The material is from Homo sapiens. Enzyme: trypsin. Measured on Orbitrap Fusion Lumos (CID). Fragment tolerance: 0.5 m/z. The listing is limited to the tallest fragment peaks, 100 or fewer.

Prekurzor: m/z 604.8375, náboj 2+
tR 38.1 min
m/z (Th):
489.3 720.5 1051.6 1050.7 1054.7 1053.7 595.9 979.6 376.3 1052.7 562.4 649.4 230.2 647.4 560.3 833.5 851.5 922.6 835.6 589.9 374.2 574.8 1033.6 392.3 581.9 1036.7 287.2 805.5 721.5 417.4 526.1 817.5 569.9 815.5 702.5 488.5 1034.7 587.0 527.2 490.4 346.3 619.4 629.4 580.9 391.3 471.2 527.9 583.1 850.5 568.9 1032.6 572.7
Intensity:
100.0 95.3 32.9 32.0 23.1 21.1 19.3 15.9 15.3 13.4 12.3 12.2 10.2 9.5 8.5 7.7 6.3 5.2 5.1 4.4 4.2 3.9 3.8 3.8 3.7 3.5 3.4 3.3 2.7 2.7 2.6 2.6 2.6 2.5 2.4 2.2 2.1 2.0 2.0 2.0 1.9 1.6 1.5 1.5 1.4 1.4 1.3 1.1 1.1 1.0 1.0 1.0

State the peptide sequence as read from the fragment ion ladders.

Precursor m/z = 604.8375, charge = 2+, neutral mass = 1207.660 Da.

y ions read from the C-terminal end; the starting point is water plus a proton (19.018):
y1 376.3: +357.3 = K(+229.16)
y2 562.4: +186.1 = W
y3 649.4: +87.0 = S
y4 720.5: +71.1 = A
y5 835.6: +115.1 = D
y6 922.6: +87.0 = S
Going from the last y ion to the whole peptide (MH+): 286.1 = G with the terminal +229.16

b series (read from the N-terminus; start 1.007, a proton):
b1 287.2: +286.2 = G with the terminal +229.16
b2 374.2: +87.0 = S
b3 489.3: +115.1 = D
b4 560.3: +71.0 = A
b5 647.4: +87.1 = S
b6 833.5: +186.1 = W
Whole peptide (MH+, less water) minus the last b ion: 357.2 = K(+229.16)

It matches [TMT6plex]-GSDASWK[TMT6plex], which is 1207.660 Da by calculation.

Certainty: high
Labelled peaks:
287.2,b1
346.3,a2
374.2,b2
376.3,y1
489.3,b3
490.4,b3 13C
560.3,b4
562.4,y2
595.9,prec-H2O^2
629.4,b5-H2O
647.4,b5
649.4,y3
702.5,y4-H2O
720.5,y4
721.5,y4 13C
805.5,a6
815.5,b6-H2O
817.5,y5-H2O
833.5,b6
835.6,y5
922.6,y6